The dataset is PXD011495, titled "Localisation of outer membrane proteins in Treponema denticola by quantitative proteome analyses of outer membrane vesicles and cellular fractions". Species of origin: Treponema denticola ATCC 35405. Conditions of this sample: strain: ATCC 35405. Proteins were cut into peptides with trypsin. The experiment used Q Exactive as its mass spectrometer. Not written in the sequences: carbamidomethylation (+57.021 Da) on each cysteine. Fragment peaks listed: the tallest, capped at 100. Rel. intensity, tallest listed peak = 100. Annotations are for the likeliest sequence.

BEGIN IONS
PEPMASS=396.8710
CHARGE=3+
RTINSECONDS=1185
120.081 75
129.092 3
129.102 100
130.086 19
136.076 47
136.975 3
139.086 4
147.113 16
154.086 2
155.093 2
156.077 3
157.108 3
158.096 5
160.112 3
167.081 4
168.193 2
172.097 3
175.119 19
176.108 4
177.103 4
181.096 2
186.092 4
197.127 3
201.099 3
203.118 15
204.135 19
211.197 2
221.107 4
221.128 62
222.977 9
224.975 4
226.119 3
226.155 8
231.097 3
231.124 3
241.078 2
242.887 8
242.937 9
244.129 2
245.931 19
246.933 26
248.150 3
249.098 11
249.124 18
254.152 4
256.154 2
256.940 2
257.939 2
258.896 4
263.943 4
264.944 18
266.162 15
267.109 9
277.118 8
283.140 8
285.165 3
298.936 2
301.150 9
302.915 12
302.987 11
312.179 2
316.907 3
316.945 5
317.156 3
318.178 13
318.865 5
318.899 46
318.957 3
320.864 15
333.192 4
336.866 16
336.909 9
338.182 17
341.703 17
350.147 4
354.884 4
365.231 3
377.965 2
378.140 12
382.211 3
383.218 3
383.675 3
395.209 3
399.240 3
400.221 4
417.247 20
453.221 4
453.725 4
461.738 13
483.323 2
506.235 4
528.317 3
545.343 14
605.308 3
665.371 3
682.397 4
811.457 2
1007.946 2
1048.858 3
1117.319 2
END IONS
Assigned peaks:
120.081 F immonium
129.102 y1-H2O+
130.086 y1-NH3+
147.113 y1+
204.135 y2+
221.128 a2+
249.124 b2+
301.150 y3-NH3+
318.178 y3+
333.192 y6-NH3++
341.703 y6++
365.231 internal-HKV
399.240 y4-H2O+
400.221 y4-NH3+
417.247 y4+
461.738 y8-H2O++
528.317 y5-NH3+
545.343 y5+
665.371 y6-NH3+
682.397 y6+
Sequence: TFEEHKVNGK (confidence 99%)
Modified residues: none
Error: -1.9 ppm
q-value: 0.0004
Species: Treponema denticola